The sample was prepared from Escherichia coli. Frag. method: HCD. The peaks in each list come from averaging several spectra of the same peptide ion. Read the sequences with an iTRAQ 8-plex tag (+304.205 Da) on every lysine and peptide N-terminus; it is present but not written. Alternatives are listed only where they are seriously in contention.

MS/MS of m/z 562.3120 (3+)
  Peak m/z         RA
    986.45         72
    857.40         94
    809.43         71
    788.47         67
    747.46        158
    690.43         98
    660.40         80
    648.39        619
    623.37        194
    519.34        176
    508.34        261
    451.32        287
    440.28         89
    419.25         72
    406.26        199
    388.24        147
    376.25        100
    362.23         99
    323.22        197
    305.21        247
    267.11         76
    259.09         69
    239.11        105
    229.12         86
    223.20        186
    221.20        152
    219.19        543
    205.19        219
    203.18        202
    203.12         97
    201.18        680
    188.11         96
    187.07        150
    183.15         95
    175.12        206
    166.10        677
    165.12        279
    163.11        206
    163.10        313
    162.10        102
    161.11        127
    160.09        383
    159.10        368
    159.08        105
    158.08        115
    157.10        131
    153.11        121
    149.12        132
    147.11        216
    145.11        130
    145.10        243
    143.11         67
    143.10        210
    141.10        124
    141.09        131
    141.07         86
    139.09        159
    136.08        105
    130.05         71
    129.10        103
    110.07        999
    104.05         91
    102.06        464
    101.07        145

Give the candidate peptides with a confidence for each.
TLEVEGEN[Deamidated]GK - very high, 99%

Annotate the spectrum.
648.39 b3
102.06 immonium E
451.32 y1
508.34 y2
305.21 whole tag
406.26 b1
623.37 y3
519.34 b2
747.46 b4
809.43 y5

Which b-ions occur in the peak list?
b1, b2, b3 and b4.